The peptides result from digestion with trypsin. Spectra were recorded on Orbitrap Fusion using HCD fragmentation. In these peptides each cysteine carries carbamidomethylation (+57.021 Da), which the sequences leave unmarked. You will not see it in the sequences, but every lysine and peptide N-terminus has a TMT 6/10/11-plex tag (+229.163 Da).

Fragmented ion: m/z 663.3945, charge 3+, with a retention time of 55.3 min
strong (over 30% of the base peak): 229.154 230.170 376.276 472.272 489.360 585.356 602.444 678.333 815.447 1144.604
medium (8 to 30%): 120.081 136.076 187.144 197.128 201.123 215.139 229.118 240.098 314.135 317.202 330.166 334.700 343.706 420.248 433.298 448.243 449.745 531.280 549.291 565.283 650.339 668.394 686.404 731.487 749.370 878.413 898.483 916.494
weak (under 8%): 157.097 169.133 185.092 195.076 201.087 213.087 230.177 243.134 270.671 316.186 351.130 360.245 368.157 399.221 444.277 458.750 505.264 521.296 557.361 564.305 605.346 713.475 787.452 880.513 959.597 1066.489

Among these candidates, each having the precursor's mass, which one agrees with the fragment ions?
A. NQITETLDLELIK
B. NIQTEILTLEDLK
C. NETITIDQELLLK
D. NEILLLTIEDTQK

A fits best.

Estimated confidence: 99%
Assignments: y_1 376.276, whole tag 230.170, y_2 489.360, b_3 585.356, b_2 472.272, b_5 815.447, b_8 1144.604, y_3 602.444, b_4 686.404, b_6 916.494, b_6-H2O 898.483, LD-CO internal 201.123, y_4 731.487, TLD internal 330.166, IT internal 215.139, IT-CO internal 187.144, LD internal 229.118, IT-H2O internal 197.128, b_4-H2O 668.394, LE internal 243.134, a_3 557.361, a_5 787.452, y_4-H2O 713.475, y_6 959.597, a_2 444.277